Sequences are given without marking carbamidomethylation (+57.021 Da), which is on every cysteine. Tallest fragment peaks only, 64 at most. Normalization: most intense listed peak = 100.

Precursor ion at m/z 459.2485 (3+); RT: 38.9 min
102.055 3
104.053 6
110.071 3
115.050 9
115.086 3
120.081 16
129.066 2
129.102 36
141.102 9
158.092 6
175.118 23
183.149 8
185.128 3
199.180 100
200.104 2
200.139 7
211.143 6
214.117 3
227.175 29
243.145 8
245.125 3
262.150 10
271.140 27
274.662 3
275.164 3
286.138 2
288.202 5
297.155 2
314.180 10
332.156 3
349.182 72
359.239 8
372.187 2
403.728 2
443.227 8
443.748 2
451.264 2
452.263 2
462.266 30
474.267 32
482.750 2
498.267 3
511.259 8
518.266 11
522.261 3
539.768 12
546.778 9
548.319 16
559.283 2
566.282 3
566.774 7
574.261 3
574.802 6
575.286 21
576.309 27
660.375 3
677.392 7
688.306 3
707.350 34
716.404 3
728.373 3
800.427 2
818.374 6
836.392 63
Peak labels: y1 = 175.12; y2 = 262.15; y3 = 349.18; y4 = 462.27; y5 = 576.31; y6 = 707.35; y7 = 836.39; y8^2 = 539.77; y9^2 = 575.29; b2 = 227.18; b6 = 800.43; y1-NH3 = 158.09; y2-NH3 = 245.13; y3-NH3 = 332.16; y5-NH3 = 559.28; y7-H2O = 818.37; y9-H2O^2 = 566.28; y9-NH3^2 = 566.77; a2 = 199.18; IA internal = 185.13; AK[GG] internal = 314.18; K[GG]E internal = 372.19; AK[GG]E internal = 443.23; AK[GG]EM internal = 574.26; immonium E = 102.06; immonium M = 104.05
Candidate: LIAK[GG]EMNISSR
ID confidence: 0.99
Also possible: none found
Modified residues: a diglycine remnant of ubiquitin on K4
Formula: C57H102N18O19S
Monoisotopic mass: 1374.7289 Da
Mass error: -3.8 ppm
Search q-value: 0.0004
Protein match: WD repeat- and FYVE domain-containing protein 4 (Wdfy4, E9Q2M9)
Order not shown by the fragments: none

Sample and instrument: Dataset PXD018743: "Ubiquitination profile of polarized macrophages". The material is from Mus musculus. The sample: material: macrophages; treatment: vehicle (PBS); extract: K-ε-GG ubiquitin remnant peptide enrichment. enzyme=trypsin. Fragmentation by HCD; spectra measured on Q Exactive.